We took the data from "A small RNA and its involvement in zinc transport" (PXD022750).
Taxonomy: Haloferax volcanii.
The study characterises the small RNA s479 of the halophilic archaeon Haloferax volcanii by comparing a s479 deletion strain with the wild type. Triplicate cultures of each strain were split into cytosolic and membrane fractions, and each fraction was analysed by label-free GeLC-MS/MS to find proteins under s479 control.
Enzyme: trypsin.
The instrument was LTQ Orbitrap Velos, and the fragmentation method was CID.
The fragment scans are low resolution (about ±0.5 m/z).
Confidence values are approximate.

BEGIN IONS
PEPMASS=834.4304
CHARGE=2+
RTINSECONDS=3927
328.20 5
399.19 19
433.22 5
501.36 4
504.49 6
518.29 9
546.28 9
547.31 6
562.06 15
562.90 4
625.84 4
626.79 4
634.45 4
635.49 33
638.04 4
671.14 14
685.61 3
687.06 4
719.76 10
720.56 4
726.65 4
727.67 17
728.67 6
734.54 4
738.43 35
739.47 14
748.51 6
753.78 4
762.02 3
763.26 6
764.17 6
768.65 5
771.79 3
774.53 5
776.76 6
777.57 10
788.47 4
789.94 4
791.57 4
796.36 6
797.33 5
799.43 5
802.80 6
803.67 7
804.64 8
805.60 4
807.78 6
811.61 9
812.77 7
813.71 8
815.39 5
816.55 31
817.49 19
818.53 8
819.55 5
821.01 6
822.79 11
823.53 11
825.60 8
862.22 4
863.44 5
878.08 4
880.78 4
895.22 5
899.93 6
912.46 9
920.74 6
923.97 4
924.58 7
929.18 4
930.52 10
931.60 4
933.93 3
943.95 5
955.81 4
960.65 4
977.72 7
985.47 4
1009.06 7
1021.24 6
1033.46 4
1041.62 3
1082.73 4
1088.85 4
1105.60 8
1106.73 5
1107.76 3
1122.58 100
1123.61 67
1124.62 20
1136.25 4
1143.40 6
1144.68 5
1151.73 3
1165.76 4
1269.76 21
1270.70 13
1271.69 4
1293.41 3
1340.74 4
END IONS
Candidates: {"DVLAFPTWPHETVR": "99%"}
PTMs: none; Mass error: -0.3 ppm; From protein: Cytochrome bc complex cytochrome b subunit (FQA18_17560, A0A558G192); Taxon: Haloferax volcanii; Precursor neutral mass: 1666.846 Da; Order taken from the database: D1-V2, P6-T7, P9-R14
Explained peaks: 738.43 y6+ | 924.58 y7+ | 1122.58 y9+ | 562.06 y9++ | 1269.76 y10+ | 635.49 y10++ | 1340.74 y11+ | 671.14 y11++ | 727.67 y12++ | 328.20 b3+ | 399.19 b4+ | 546.28 b5+ | 930.52 b8+ | 1105.60 y9-NH3+ | 912.46 b8-H2O+ | 518.29 a5+ | 739.47 y6+ iso1 | 931.60 b8+ iso1 | 1106.73 y9-NH3+ iso1 | 1123.61 y9+ iso1 | 1270.70 y10+ iso1